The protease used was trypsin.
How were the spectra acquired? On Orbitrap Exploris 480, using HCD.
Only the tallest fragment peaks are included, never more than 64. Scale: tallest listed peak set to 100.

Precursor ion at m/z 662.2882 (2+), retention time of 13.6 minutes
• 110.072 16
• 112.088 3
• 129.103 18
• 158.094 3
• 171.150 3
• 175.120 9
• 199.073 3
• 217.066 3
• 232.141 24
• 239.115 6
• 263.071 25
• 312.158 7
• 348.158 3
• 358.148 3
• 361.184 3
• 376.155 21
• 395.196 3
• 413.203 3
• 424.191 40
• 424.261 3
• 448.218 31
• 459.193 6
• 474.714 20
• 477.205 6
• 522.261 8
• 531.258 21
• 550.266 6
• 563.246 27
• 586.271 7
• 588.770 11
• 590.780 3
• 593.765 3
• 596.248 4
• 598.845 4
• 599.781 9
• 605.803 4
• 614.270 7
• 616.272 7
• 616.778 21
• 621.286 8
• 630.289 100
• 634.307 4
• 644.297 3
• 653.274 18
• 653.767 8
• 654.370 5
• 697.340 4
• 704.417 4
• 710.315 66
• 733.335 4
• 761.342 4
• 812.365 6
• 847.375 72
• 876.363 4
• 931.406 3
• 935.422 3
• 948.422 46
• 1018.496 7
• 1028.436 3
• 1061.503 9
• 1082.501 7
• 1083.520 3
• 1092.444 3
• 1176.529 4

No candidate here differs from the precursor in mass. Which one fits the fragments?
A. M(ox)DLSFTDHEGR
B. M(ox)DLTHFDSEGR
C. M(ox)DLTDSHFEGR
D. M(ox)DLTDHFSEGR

Option B.

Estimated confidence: secure
Peaks accounted for:
110.072 immonium H
112.088 immonium R-NH3
158.094 y1-NH3
175.120 y1
199.073 b2-CH4SO
232.141 y2
239.115 int(TH)
263.071 b2
312.158 b3-CH4SO
348.158 a3
358.148 b3-H2O
361.184 y3
376.155 b3
413.203 b4-CH4SO
424.191 y7++
448.218 y4
459.193 b4-H2O
474.714 y8++
477.205 b4
531.258 y9++
550.266 b5-CH4SO
563.246 y5
586.271 a5
588.770 y10++
596.248 b5-H2O
614.270 b5
630.289 p-CH4SO++
710.315 y6
812.365 b7-CH4SO
847.375 y7
876.363 b7
948.422 y8
1028.436 b9-CH4SO
1061.503 y9
1092.444 b9
1176.529 y10